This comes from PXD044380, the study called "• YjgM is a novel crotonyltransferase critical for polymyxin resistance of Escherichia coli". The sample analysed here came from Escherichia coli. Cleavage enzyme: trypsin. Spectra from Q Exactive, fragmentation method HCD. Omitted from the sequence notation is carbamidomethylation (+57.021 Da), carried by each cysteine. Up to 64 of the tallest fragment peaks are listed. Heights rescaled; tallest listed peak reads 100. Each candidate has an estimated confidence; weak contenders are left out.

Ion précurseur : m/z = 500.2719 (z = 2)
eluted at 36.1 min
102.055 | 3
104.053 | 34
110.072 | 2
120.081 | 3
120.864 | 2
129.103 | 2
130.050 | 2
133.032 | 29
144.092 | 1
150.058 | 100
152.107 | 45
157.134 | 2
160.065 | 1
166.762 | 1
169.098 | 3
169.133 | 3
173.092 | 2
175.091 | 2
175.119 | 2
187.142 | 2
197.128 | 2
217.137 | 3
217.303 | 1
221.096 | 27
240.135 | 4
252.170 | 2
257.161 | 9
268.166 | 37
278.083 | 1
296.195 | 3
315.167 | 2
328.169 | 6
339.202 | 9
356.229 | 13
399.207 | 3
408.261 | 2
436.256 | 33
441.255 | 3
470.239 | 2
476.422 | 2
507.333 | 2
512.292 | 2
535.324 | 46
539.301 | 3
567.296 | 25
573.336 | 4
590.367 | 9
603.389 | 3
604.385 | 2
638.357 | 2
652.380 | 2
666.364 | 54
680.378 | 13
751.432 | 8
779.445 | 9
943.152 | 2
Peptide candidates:
#1 VPAAK(cr)MLAM (prob. 0.90)
PTMs: crotonylation on K5
Calculated monoisotopic mass: 998.5293 Da
Mass error: -0.0 ppm
Bonds covered: 7 of 8
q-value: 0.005
Species: Escherichia coli
Marked peaks:
imm. M	104.053
y1+	150.058
internal-PA	169.098
a2+	169.133
b2+	197.128
y2+	221.096
internal-PAA	240.135
b3+	268.166
internal-K(cr)M	328.169
b4+	339.202
internal-AK(cr)M	399.207
internal-PAAK(cr)	436.256
internal-K(cr)ML	441.255
internal-AAK(cr)M	470.239
a5+	507.333
internal-AK(cr)ML	512.292
b5+	535.324
internal-PAAK(cr)M	567.296
b6+	666.364
internal-PAAK(cr)ML	680.378
b7+	779.445